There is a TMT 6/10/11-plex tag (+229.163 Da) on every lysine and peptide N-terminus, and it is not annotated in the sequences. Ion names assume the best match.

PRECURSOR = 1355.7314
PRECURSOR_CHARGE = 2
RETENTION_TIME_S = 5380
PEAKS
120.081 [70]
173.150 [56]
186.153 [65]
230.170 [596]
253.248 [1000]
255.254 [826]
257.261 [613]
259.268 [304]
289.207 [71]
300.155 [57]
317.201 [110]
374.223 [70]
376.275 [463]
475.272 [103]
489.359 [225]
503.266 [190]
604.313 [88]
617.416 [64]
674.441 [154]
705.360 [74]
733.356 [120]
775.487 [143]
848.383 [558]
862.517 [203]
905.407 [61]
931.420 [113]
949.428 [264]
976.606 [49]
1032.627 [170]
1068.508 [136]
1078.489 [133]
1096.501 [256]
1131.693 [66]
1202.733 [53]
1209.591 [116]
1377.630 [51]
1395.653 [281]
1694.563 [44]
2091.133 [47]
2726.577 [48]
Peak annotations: y1 +K (376.275); y2 +I (489.359); y3 +Q (617.416); y4 +G (674.441); y5 +T (775.487); y6 +S (862.517); y8 +GL (1032.627); y9 +V (1131.693); y10 +A (1202.733); b1 +S (317.201); b2 +G (374.223); b3 +E (503.266); b4 +T (604.313); b5 +E (733.356); b6 +D (848.383); b7 +T (949.428); b8 +F (1096.501); b9 +I (1209.591); b11 +AD (1395.653); b7-18 (931.420); b8-18 (1078.489); b11-18 (1377.630); a1 (289.207); a3 (475.272); a5 (705.360); a8 (1068.508); IAD internal (300.155); F immonium (120.081); intact tag (230.170)
Interpretation: SGETEDTFIADLAVGLSTGQIK (confident)
Modified residues: only the fixed ones | Formula: C113[13C]8H198N26[15N]2O41 | Precursor error: +0.2 ppm | Explained intensity: 62%

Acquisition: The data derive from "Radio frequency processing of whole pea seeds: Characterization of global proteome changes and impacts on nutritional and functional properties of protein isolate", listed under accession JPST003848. This one is from Lathyrus oleraceus subsp. oleraceus. Recorded for this sample: material: seed protein isolate. Digestion: trypsin. Spectra were acquired on Q Exactive.